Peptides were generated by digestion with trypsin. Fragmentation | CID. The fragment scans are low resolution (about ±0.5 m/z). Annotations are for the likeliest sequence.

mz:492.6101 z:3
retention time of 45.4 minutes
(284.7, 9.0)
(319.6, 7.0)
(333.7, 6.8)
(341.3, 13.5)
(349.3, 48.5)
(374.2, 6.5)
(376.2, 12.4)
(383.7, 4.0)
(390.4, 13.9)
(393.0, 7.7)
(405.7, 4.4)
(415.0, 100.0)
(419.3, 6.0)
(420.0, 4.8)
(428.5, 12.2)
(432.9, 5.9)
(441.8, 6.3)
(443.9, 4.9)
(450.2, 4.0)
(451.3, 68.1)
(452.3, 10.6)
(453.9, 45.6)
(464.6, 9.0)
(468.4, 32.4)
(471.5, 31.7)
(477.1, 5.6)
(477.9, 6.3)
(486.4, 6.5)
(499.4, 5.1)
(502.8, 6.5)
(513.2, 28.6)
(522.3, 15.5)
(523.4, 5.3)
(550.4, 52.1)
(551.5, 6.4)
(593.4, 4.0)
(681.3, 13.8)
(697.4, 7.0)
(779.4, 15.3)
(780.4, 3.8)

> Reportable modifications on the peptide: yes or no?
Reportable modification: yes; a TMTpro tag on the N-terminus, phosphorylation on S1, oxidation on M5 and a TMTpro tag on K7.

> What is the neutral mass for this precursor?
1474.808 Da, from (m/z − 1.00728) × 3.

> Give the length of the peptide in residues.
The peptide has 7 residues.

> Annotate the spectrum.
b5-98^2+ at 415.0, y1 at 451.3, y2 at 550.4, y3^2+ at 349.3, b6^2+ at 513.2, b4 at 779.4, b4^2+ at 390.4, b4-98 at 681.3, b4-98^2+ at 341.3, y1 13C at 452.3, b6-98^2+ at 464.6, y3 at 697.4, y6^2+ at 502.8, y2 13C at 551.5, y4^2+ at 405.7, b4 13C at 780.4

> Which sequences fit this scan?
1. [TMTpro]-S[Phospho]PPLM[Oxidation]VK[TMTpro]: very high, 99%

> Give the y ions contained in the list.
y1, y2, y3, y4 and y6.